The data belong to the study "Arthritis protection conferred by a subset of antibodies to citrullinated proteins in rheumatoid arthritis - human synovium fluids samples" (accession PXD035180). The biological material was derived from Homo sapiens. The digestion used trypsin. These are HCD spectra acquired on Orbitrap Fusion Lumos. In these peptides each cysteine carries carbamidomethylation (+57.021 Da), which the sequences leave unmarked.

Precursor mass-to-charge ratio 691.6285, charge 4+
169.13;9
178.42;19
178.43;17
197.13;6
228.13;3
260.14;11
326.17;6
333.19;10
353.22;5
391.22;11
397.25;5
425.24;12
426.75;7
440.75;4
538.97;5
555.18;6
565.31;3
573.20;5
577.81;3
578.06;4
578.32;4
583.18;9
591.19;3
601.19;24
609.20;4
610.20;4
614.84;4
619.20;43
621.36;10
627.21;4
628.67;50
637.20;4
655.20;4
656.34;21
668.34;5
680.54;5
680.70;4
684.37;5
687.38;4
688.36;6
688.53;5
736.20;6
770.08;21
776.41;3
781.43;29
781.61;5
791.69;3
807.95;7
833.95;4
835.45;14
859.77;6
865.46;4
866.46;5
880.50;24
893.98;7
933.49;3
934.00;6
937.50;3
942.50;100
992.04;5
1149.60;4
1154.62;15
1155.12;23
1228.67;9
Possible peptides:
  MKPVPDLVPGN[+0.9840]FKSQLQKVPPEWK, 90%
Modified residues: deamidation on N11 | Chemical formula: C129H203N31O34S | Precursor mass error: +0.7 ppm | Share of listed intensity explained: 63% | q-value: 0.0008 | Protein: Fibrinogen alpha chain (FGA, P02671) | Protein positions: 226-249 | Precursor neutral mass: 2762.485 Da | Order not shown by the fragments: M1-K2, P3-V4, P5-D6, F12-V19, P20-E22, W23-K24
What each peak is: 169.13: int PV-CO, 197.13: int PV, 260.14: b2, 326.17: int PDL, 333.19: y2, 391.22: b7^2, 425.24: int VPDL, 440.75: b8^2, 538.97: y13^3, 621.36: int PVPDLV, 628.67: y16^3, 656.34: y5, 668.34: b6, 687.38: p-NH3^4, 770.08: y20^3, 781.43: b7, 807.95: y13^2, 835.45: y22^3, 865.46: y14^2, 880.50: b8, 893.98: y15^2, 933.49: y16-H2O^2, 934.00: y16-H2O^2 iso1, 942.50: y16^2, 992.04: y17^2, 1149.60: b11, 1154.62: y20^2, 1155.12: y20^2 iso1